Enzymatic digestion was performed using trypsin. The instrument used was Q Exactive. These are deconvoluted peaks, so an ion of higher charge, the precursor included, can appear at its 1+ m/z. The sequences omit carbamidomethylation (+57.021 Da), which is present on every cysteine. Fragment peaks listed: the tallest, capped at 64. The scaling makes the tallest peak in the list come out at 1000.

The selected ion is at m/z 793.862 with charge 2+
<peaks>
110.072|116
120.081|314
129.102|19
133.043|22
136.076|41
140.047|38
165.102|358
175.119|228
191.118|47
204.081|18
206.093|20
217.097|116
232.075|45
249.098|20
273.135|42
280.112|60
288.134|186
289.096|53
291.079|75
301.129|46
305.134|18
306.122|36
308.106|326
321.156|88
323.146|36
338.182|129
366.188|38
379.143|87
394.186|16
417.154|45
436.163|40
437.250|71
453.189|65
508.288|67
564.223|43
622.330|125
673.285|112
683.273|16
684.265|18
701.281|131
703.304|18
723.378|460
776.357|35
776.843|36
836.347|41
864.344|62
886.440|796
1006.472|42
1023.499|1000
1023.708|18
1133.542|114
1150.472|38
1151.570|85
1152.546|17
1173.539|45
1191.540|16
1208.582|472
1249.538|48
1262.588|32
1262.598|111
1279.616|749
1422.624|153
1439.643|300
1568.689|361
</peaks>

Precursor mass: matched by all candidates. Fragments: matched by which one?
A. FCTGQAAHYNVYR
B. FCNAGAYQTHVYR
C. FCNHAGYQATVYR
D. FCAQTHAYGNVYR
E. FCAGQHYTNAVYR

E
Totals of matched b and y ions: 8 for A, 8 for B, 8 for C, 10 for D and 19 for E.

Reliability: 0.99
Fragment ions: 110.072 [imm H] | 120.081 [imm F] | 133.043 [imm C(cam)] | 136.076 [imm Y] | 175.119 [y1] | 204.081 [int CA-28] | 232.075 [int CA] | 273.135 [int HY-28] | 280.112 [a2] | 289.096 [int CAG] | 301.129 [int HY] | 308.106 [b2] | 321.156 [y2-17] | 323.146 [int GQH] | 338.182 [y2] | 379.143 [b3] | 394.186 [int AGQH] | 417.154 [int CAGQ] | 436.163 [b4] | 437.250 [y3] | 508.288 [y4] | 564.223 [b5] | 622.330 [y5] | 673.285 [a6] | 683.273 [b6-18] | 701.281 [b6] | 723.378 [y6] | 836.347 [a7] | 864.344 [b7] | 886.440 [y7] | 1006.472 [y8-17] | 1023.499 [y8] | 1133.542 [y9-18] | 1150.472 [b10] | 1208.582 [y10] | 1249.538 [b11] | 1262.588 [y11-17] | 1279.616 [y11] | 1422.624 [y12-17] | 1439.643 [y12]